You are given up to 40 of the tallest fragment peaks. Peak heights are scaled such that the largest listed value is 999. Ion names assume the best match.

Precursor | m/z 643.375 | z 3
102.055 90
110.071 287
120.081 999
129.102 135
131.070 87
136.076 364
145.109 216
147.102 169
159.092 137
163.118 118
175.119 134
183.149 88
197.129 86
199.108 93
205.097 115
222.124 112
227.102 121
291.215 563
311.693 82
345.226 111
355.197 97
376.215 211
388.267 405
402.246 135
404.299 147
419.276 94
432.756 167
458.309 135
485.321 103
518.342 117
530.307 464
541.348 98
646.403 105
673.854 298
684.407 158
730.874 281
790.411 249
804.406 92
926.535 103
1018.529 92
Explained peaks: [(291.22, "y1+"), (388.27, "y2+"), (485.32, "b3+"), (311.69, "b4++"), (376.22, "b5++"), (432.76, "b6++"), (102.06, "immonium E"), (110.07, "immonium H"), (120.08, "immonium F"), (145.11, "cleaved tag")]
Shortlist:
  [+144.1021]-NIIHELFLSTLDPK[+144.1021], very likely
Calculated monoisotopic mass: 1927.1022 Da | Backbone bonds with an ion: 6 of 13 | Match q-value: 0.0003 | From protein: Acyl-coenzyme A thioesterase 10, mitochondrial (Acot10, Q32MW3) | Residues: 259-272 | Organism: Mus musculus

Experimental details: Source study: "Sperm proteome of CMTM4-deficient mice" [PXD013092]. Source organism: Mus musculus. Sample conditions: material: sperm; itraq mix: Cmtm4 knockout and wild type. The digesting enzyme was trypsin. Instrument for these spectra: Q Exactive.